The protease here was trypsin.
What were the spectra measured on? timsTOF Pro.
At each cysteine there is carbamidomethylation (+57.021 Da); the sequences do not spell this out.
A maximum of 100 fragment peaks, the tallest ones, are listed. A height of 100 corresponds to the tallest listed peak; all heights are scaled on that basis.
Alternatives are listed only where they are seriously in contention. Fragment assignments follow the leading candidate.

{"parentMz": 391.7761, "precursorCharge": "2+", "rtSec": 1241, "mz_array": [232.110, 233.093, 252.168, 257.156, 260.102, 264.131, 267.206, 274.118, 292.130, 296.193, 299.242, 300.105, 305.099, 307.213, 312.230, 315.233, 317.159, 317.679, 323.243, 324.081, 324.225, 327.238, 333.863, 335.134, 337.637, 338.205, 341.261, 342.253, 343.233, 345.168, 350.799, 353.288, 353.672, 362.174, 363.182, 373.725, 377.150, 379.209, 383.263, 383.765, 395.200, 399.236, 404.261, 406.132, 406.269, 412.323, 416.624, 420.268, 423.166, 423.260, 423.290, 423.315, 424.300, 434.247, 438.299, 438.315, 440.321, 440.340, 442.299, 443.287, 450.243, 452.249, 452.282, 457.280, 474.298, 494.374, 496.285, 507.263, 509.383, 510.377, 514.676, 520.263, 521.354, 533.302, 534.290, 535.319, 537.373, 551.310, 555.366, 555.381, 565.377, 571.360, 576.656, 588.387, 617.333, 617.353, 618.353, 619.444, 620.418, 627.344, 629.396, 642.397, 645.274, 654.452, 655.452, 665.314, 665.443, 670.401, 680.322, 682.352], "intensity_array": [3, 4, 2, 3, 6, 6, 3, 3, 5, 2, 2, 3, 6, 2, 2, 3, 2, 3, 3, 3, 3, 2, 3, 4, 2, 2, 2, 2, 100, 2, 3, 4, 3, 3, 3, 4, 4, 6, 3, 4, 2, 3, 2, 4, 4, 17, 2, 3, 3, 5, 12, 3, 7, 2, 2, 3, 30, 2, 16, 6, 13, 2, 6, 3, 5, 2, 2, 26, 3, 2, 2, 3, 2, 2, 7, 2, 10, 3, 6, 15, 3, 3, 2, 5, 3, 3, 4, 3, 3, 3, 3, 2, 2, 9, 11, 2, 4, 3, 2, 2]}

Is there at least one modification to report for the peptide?
No reportable modification.

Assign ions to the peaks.
y3 +PVK 343.233, y4 +V 442.299, y5 +L 555.381, y6 +V 654.452, b4 440.321, b5 +P 537.373, b3-18 323.243, b3-17 324.225, b4-17 423.290, a4 412.323, prec-17^2 383.263, int. VPV 296.193

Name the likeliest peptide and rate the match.
KVLVPVK
Estimated confidence: 0.98
Likely also present: NYGAFGR, charge 2, m/z 392.69; its peaks: b3 335.134, y3 379.209, y4 450.243, y5 507.263